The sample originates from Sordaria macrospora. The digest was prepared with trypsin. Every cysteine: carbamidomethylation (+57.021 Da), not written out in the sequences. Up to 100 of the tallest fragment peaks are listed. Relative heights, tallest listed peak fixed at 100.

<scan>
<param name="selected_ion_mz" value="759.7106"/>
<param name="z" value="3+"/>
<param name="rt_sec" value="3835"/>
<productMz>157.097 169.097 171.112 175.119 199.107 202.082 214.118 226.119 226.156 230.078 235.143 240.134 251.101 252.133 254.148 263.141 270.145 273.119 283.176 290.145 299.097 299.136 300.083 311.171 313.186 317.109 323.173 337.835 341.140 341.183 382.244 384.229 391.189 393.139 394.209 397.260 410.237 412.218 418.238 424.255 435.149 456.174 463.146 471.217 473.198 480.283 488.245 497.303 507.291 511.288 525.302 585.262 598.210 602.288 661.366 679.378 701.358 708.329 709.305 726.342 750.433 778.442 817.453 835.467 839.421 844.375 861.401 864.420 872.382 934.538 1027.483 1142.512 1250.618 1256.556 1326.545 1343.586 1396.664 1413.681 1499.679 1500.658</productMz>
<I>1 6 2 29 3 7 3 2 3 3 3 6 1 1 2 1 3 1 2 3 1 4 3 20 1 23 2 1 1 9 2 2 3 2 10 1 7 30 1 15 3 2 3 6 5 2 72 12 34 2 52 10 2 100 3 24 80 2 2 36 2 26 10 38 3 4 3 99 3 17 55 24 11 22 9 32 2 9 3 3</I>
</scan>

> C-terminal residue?
Arginine, written R.

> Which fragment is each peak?
| m/z | ion |
|---|---|
| 175.119 | y1 +R |
| 290.145 | y2 +D |
| 391.189 | y3 +T |
| 488.245 | y4 +P |
| 602.288 | y5 +N |
| 701.358 | y6 +V |
| 864.420 | y7 +Y |
| 1027.483 | y8 +Y |
| 1142.512 | y9 +D |
| 1256.556 | y10 +N |
| 1343.586 | y11 +S |
| 1499.679 | y13 +GV |
| 199.107 | b2 +TP |
| 270.145 | b3 +A |
| 341.183 | b4 +A |
| 412.218 | b5 +A |
| 525.302 | b6 +L |
| 679.378 | b8 +PG |
| 778.442 | b9 +V |
| 835.467 | b10 +G |
| 934.538 | b11 +V |
| 273.119 | y2-NH3 |
| 471.217 | y4-NH3 |
| 585.262 | y5-NH3 |
| 1326.545 | y11-NH3 |
| 252.133 | b3-H2O |
| 323.173 | b4-H2O |
| 394.209 | b5-H2O |
| 507.291 | b6-H2O |
| 661.366 | b8-H2O |
| 817.453 | b10-H2O |
| 1396.664 | b15-NH3 |
| 171.112 | a2 |
| 313.186 | a4 |
| 157.097 | internal GV |
| 169.097 | internal PA |
| 202.082 | internal SN |
| 214.118 | internal VN |
| 230.078 | internal ND |
| 235.143 | internal YV-CO |
| 240.134 | internal PAA |
| 254.148 | internal PGV |
| 263.141 | internal YV |
| 299.097 | internal SND-H2O |
| 311.171 | internal VNP |
| 317.109 | internal SND |
| 393.139 | internal NDY |
| 410.237 | internal PGVGV |
| 424.255 | internal PAAAL |

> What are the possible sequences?
TPAAALPGVGVSNDYYVNPTDR [almost certain]

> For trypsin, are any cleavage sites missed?
None.

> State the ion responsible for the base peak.
Ion: y5. m/z: 602.288. Corresponds to the last 5 residues (NPTDR), charge 1+.

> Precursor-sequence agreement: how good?
The calculated m/z is 759.7097, so the error is +1.2 ppm.

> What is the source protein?
alkaline phosphatase (SMACR_04061, A0A8S8ZWZ2), residues 585 to 606.